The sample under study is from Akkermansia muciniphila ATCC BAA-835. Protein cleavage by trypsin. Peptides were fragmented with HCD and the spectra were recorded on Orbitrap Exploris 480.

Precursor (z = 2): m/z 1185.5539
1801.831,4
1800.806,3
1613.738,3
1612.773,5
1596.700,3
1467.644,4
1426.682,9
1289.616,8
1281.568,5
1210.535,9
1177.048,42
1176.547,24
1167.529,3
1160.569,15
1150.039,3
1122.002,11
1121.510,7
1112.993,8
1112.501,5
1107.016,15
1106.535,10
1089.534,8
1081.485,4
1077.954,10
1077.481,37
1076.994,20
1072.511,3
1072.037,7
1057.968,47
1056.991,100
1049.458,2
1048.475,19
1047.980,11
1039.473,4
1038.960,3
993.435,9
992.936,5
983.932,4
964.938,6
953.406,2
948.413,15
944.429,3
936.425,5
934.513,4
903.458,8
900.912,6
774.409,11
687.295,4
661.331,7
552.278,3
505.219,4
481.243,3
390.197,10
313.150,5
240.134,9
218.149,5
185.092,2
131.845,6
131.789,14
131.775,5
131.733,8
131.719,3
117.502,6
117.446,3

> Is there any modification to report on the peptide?
No, none to report.

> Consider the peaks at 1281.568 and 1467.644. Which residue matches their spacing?
Observed 186.076, residue mass 186.079, matched to tryptophan (W).

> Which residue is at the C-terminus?
K (lysine).

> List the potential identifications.
ASVPSGASTGEHEAWELRDGDAK (confidence 99%)

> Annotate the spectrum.
185.092 internal-PS; 218.149 y2+; 240.134 b3-H2O+; 313.150 internal-PSGA; 390.197 y4+; 481.243 b6-H2O+; 505.219 y5+; 552.278 b7-H2O+; 661.331 y6+; 774.409 y7+; 900.912 y16++; 903.458 y8+; 936.425 y17++; 944.429 b11+; 964.938 y18++; 1047.980 y20-H2O++; 1048.475 y20-NH3++; 1056.991 y20++; 1072.511 y9-NH3+; 1076.994 b21++; 1081.485 b12+; 1089.534 y9+; 1106.535 y21++; 1112.501 b22++; 1112.993 b22++ isotope; 1150.039 y22++; 1160.569 y10+; 1176.547 p-H2O++; 1177.048 p-NH3++; 1210.535 b13+; 1281.568 b14+; 1289.616 y11+; 1426.682 y12+; 1467.644 b15+; 1596.700 b16+; 1800.806 y16+

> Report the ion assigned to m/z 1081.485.
What appears at m/z 1081.485 is b12+, namely the first 12 residues (ASVPSGASTGEH), charge 1+.

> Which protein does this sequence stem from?
Enolase (eno_2, A0A6N2VIF9), residues 39 to 61 (other genes whose proteins hold it: 1).